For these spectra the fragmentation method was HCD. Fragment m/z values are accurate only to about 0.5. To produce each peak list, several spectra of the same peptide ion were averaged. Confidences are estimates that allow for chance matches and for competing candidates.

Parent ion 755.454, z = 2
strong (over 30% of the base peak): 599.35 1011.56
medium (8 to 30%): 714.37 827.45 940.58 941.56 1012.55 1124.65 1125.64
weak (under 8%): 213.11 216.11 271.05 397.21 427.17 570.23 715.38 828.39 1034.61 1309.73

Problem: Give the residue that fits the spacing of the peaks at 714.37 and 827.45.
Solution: A gap of 113.08 fits leucine or isoleucine (L/I), residue mass 113.08.

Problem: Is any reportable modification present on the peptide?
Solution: No, none to report.

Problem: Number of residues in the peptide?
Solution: The peptide has 14 residues.

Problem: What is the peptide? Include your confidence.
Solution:
* VTNAIALLDPLTLR	99%

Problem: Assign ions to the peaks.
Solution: 599.35 y5, 714.37 y6, 827.45 y7, 940.58 y8, 1011.56 y9, 1124.65 y10, 1309.73 y12, 570.23 b6, 271.05 y2-17, 715.38 y6 M+1, 828.39 y7 M+1, 941.56 y8 M+1, 1012.55 y9 M+1, 1125.64 y10 M+1

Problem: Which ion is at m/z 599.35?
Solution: For m/z 599.35, the assignment is y5: the last 5 residues (PLTLR), charge 1+.

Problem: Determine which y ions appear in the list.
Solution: y5, y6, y7, y8, y9, y10 and y12.